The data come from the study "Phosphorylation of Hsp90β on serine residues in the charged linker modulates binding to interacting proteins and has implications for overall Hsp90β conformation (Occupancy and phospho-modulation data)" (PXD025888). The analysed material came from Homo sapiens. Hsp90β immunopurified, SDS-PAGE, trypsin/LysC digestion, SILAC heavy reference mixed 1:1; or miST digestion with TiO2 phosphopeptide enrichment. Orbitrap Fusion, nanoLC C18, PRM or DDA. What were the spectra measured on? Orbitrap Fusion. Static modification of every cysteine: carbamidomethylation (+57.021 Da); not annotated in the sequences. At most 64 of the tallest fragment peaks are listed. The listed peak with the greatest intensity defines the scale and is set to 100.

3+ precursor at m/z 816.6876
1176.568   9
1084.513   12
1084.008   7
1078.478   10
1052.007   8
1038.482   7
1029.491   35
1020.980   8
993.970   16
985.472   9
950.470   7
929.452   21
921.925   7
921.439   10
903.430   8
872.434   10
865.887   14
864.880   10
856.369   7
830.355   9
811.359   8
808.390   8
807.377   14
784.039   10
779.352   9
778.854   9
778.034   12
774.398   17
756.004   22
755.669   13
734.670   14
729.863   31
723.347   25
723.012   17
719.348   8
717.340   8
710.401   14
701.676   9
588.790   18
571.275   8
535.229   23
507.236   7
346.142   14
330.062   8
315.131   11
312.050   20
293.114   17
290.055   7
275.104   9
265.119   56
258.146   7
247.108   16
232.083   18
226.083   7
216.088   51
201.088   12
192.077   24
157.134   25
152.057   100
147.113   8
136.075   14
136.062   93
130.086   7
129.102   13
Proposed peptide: EYAENIGDGRS(+79.97)PEFRENEQK
Est. probability: 0.99
Molecular formula: C99H151N30O41P
Matched intensity: 34%
Protein: Beta-catenin-like protein 1 (CTNNBL1, Q8WYA6)
Species: Homo sapiens
Fragment matches: y1-H2O (129.102) | y1-NH3 (130.086) | Y immonium (136.075) | y1 (147.113) | y2-NH3 (258.146) | a2 (265.119) | b2-H2O (275.104) | b2 (293.114) | internal AEN (315.131) | b3-H2O (346.142) | y9²⁺ (588.790) | y12-H3PO4²⁺ (729.863) | y12²⁺ (778.854) | y12²⁺+i (779.352) | precursor-H3PO4³⁺ (784.039) | y14-NH3²⁺ (856.369) | y14²⁺ (864.880) | y15-H3PO4²⁺ (872.434) | y16-H3PO4²⁺ (929.452) | y7 (950.470) | y17-H3PO4²⁺ (993.970) | y18-H3PO4²⁺ (1029.491) | b18-H3PO4²⁺ (1038.482) | y18²⁺ (1078.478) | y9 (1176.568)